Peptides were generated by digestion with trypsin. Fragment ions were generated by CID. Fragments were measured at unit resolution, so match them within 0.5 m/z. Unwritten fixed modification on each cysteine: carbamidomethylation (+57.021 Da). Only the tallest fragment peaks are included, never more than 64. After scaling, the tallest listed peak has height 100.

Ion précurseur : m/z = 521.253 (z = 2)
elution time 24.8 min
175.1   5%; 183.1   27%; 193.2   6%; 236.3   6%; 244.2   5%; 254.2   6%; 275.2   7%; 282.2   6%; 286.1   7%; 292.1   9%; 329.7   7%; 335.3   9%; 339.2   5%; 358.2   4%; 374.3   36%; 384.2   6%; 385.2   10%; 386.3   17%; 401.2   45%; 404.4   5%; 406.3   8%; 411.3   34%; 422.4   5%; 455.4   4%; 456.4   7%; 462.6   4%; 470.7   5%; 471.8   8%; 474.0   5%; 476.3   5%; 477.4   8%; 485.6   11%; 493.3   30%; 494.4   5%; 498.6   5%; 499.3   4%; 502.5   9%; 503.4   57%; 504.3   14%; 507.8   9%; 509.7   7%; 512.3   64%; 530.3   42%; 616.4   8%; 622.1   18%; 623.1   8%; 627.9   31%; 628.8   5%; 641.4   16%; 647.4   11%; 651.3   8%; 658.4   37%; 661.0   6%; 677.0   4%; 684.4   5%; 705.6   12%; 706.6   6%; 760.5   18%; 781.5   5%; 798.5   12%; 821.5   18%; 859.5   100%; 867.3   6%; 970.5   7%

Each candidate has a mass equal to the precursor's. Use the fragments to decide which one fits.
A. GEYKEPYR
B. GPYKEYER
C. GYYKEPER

(C)

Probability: 0.99
Assigned peaks: y1 175.1; a2 193.2; y2-H2O 286.1; y3 401.2; y6^2 411.3; y4 530.3; b5 641.4; y5 658.4; y6 821.5; b7 867.3